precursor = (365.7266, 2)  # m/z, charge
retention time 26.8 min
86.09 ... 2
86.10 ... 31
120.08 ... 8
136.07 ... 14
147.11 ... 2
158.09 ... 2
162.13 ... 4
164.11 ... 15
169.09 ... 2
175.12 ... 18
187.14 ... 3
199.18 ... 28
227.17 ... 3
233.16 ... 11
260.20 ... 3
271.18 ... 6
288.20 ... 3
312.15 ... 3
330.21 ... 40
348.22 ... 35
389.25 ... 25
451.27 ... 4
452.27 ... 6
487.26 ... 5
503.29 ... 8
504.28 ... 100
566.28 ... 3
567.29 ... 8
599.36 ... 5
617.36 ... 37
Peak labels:
  147.11 y1 +K
  504.28 y5
  617.36 y6 +L
  227.17 b2 +LL
  487.26 y5-17
  599.36 y6-18
  199.18 a2
  86.10 imm. L/I
Likeliest peptide: LLAASQK [55%]

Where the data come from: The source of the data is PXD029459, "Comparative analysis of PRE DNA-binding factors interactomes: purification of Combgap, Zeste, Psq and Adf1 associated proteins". Source species: Drosophila melanogaster. Affinity purification coupled to mass spectrometry was used to identify proteins associated with four Polycomb Response Element DNA-binding factors (Combgap, Psq, Zeste and Adf1) in Drosophila. Nuclear extracts from S2 cells were immunoprecipitated with polyclonal antibodies against each factor or with non-immune rabbit IgG as a control, each in triplicate. Experimental condition: strain: S2 cells; material: nuclear extract; extract: immunoprecipitation eluate. The enzyme used for digestion was trypsin. The peptides were measured on Orbitrap Fusion Lumos.